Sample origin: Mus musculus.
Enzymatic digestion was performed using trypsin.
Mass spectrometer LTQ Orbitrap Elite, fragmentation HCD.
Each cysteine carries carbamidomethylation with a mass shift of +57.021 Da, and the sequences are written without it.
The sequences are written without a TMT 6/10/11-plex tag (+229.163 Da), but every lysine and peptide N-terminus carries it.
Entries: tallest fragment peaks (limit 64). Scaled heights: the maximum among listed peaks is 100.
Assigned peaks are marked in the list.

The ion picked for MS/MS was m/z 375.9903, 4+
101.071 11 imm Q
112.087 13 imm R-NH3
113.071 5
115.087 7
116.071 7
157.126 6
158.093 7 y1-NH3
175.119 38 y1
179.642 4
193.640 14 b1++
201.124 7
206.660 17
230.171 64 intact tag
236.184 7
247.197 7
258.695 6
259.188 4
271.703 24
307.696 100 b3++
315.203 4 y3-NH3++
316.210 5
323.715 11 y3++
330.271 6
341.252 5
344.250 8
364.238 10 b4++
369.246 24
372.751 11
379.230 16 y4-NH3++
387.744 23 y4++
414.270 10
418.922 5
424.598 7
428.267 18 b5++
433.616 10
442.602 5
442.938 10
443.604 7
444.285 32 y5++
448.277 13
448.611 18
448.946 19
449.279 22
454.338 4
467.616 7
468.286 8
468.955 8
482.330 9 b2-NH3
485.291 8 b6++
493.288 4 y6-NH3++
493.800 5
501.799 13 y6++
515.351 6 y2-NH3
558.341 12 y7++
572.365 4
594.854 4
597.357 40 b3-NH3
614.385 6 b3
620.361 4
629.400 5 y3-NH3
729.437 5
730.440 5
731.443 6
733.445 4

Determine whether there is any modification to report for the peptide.
Nope.

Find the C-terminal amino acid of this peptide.
Arginine, i.e. R.

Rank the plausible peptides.
* RLDIQNKR | very strong, 99%

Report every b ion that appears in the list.
b1, b3, b4, b5 and b6.

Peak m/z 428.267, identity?
That's b5++ at m/z 428.267, in other words the first 5 residues (RLDIQ), charge 2+.

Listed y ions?
y1, y3, y4, y5, y6 and y7.

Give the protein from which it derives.
Transcriptional regulator protein Pur-beta (Purb, O35295), residues 50 to 57.